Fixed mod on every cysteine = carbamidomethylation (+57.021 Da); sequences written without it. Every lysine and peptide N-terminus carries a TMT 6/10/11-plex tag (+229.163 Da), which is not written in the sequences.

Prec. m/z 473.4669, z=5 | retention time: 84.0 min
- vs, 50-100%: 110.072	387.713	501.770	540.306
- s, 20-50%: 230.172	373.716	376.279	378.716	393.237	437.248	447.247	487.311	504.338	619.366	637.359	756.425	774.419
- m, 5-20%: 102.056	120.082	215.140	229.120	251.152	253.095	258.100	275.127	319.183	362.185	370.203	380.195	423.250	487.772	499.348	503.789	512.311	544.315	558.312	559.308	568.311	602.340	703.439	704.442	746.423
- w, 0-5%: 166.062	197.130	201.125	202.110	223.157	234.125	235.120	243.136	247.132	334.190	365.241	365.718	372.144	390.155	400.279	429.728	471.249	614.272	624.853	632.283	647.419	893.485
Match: YFPHVEIIELHHDQK
How sure: confident
Monoisotopic mass: 2362.2839 Da
Precursor mass error: +6.0 ppm
Intensity explained: 87%
Bonds covered: 14 of 14
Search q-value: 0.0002
Residues whose order the peaks leave open: none
Explained peaks:
102.06 immonium E
110.07 immonium H
120.08 immonium F
201.13 int(VE-CO)
215.14 int(EI-CO)
223.16 int(LH-CO)
229.12 int(VE)
230.17 cleaved tag
235.12 int(PH)
243.14 int(EI)
247.13 int(HH-CO)
251.15 int(LH)
253.10 int(HD)
275.13 int(HH)
334.19 int(PHV)
362.19 int(ELH-H2O)
365.24 a1
370.20 y4-NH3^2
376.28 y1
378.72 y4^2
380.20 int(ELH)
387.71 b4^2
390.16 int(HHD)
393.24 b1
437.25 b5^2
447.25 y5^2
487.31 y2-NH3
501.77 b6^2
503.79 y6^2
504.34 y2
512.31 a2
540.31 b2
558.31 b7^2
559.31 y7-H2O^2
568.31 y7^2
602.34 y3-NH3
619.37 y3
624.85 y8^2
637.36 b3
746.42 a4
756.43 y4
774.42 b4
893.49 y5

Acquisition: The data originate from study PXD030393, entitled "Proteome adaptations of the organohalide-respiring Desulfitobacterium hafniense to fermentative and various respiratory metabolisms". Sample from Desulfitobacterium hafniense DCB-2. Experimental condition: strain: DCB-2; material: cells; extract: OFF-Gel peptide fraction; fraction: 07. Cleaved with trypsin. Instrument used: Orbitrap Fusion Lumos. Fragmentation used: HCD.